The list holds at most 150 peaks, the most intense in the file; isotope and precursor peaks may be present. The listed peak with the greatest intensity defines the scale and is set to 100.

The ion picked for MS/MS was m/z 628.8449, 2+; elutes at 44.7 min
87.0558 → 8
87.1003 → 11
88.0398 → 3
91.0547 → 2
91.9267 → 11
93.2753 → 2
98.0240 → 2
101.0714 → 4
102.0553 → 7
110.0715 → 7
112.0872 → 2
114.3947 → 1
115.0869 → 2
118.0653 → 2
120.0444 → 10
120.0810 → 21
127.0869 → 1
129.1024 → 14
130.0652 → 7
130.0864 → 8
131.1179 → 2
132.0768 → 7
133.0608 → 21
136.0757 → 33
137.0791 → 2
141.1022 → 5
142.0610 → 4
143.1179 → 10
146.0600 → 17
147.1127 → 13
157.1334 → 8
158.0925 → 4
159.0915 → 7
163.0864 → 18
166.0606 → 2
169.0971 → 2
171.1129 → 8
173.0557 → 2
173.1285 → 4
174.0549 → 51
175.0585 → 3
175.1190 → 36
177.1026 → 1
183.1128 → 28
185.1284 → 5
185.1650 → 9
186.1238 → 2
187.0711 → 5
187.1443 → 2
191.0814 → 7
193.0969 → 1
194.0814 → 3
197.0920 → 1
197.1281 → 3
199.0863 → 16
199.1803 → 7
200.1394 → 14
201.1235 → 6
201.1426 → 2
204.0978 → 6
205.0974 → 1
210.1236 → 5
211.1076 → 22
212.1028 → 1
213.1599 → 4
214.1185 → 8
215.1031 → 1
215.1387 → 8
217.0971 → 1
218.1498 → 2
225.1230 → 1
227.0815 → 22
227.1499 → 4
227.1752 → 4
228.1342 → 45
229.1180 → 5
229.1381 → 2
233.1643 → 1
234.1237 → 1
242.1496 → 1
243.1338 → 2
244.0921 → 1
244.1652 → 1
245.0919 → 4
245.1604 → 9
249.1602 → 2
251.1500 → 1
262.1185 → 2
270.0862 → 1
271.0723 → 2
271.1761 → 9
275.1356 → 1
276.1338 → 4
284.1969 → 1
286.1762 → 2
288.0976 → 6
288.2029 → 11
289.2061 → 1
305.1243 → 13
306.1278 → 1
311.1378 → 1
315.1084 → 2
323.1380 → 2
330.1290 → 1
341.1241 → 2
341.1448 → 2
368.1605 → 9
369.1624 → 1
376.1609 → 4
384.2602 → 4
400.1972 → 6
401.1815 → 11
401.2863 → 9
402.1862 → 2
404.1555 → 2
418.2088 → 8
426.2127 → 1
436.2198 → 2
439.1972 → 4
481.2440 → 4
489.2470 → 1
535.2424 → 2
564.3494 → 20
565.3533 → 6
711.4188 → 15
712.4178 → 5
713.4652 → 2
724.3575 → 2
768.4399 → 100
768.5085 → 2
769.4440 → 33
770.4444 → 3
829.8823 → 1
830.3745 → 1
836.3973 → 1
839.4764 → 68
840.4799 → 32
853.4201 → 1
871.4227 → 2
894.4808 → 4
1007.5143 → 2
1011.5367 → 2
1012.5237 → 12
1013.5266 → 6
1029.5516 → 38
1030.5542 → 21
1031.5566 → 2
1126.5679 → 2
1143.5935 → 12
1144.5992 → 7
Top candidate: LNW[+3.9949]AGFYILR
Probability correct: 90%
Other possibilities: n/a
Modified residues: oxidation to kynurenine on W3
Formula: C61H89N15O14
Calculated monoisotopic mass: 1255.6713 Da
Share of listed intensity explained: 59%
Taxon: Tepidimicrobium xylanilyticum
Observed mass: 1255.675 Da
Order taken from the database: none
Fragment matches:
y1: 175.1190
y2: 288.2029
y3: 401.2863
y4: 564.3494
y5: 711.4188
y6: 768.4399
y7: 839.4764
y8: 1029.5516
y9: 1143.5935
b2: 228.1342
b3: 418.2088
b4: 489.2470
y1-17: 158.0925
y2-17: 271.1761
y3-17: 384.2602
y8-17: 1012.5237
y9-17: 1126.5679
b2-18: 210.1236
b2-17: 211.1076
b3-18: 400.1972
b3-17: 401.1815
a2: 200.1394
internal-GF-28: 177.1026
internal-IL-28: 199.1803
internal-GF: 205.0974
internal-IL: 227.1752
internal-W[+3.9949]A-28: 234.1237
internal-W[+3.9949]A: 262.1185
internal-AGF: 276.1338
internal-NW[+3.9949]: 305.1243
internal-FY: 311.1378
internal-GFY: 368.1605
internal-NW[+3.9949]A: 376.1609
internal-AGFY: 439.1972
internal-GFYI: 481.2440
imm. N: 87.0558
imm. R-17: 112.0872
imm. F: 120.0810
imm. Y: 136.0757
imm. W: 159.0915
imm. Y isotope: 137.0791
a2 isotope: 201.1426
b2 isotope: 229.1381
y2 isotope: 289.2061
internal-NW[+3.9949] isotope: 306.1278
internal-GFY isotope: 369.1624
b3-17 isotope: 402.1862
y4 isotope: 565.3533
y5 isotope: 712.4178
y6 isotope: 769.4440
y6 2nd isotope: 770.4444
y7 isotope: 840.4799
y8-17 isotope: 1013.5266
y8 isotope: 1030.5542
y8 2nd isotope: 1031.5566
y9 isotope: 1144.5992

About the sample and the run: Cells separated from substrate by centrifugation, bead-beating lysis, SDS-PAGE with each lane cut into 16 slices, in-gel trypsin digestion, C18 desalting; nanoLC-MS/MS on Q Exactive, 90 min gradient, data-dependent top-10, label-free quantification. Experimental condition: organism: SEM1b microbial consortium (Ruminiclostridium thermocellum, Coprothermobacter proteolyticus, Methanothermobacter thermautotrophicus and others); material: cells from culture; medium: spruce cellulose medium; time: 13 h. Digestion protease: trypsin. Mass spectrometer Q Exactive, fragmentation HCD.